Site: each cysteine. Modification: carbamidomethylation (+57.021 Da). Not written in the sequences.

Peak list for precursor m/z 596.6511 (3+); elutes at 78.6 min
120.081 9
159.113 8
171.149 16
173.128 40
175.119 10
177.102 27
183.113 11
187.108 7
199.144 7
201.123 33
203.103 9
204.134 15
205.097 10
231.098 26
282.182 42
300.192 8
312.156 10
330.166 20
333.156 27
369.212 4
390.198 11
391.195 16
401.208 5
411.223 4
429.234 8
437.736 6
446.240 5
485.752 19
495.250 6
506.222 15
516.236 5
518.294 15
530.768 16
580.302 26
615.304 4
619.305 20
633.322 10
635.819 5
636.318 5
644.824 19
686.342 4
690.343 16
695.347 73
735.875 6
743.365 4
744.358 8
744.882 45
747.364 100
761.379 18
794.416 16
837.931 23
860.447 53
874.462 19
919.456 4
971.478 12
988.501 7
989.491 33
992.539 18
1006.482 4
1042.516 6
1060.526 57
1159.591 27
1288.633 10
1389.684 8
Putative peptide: LSVVTEVADIQDKGEGK
Chance of being right: 99%
Mods: none; Intensity explained: 65%; Bond coverage: 14 of 16; Observed mass: 1786.931 Da; Order not fixed by the main ion series: G14-E15, G16-K17
Ions assigned: y2 at 204.134, y4 at 390.198, y5 at 518.294, y6 at 633.322, y7 at 761.379, y8 at 874.462, y8 2+ at 437.736, y9 at 989.491, y9 2+ at 495.250, y10 at 1060.526, y10 2+ at 530.768, y11 at 1159.591, y11 2+ at 580.302, y12 at 1288.633, y12 2+ at 644.824, y13 at 1389.684, y13 2+ at 695.347, y14 2+ at 744.882, y15 2+ at 794.416, y16 2+ at 837.931, b2 at 201.123, b3 at 300.192, y2-NH3 at 187.108, y7-H2O at 743.365, y7-NH3 at 744.358, y9-H2O at 971.478, y10-H2O at 1042.516, y12-H2O 2+ at 635.819, y13-H2O 2+ at 686.342, y14-H2O 2+ at 735.875, b2-H2O at 183.113, b3-H2O at 282.182, a2 at 173.128, int. VV-CO at 171.149, int. VV at 199.144, int. TE-CO at 203.103, int. TE at 231.098, int. VTE-H2O at 312.156, int. VTE at 330.166, int. VVTE at 429.234, y12-H2O 2+ M+1 at 636.318

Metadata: Sample source (organism): Mycobacterium tuberculosis H37Rv. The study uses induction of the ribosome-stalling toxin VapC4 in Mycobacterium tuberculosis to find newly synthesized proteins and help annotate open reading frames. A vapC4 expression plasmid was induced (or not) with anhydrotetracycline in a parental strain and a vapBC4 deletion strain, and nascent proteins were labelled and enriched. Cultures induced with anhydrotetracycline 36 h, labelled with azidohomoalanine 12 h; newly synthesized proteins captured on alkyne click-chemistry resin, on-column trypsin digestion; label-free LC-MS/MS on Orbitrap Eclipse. Proteolysis was carried out with trypsin. Instrument | Orbitrap Eclipse.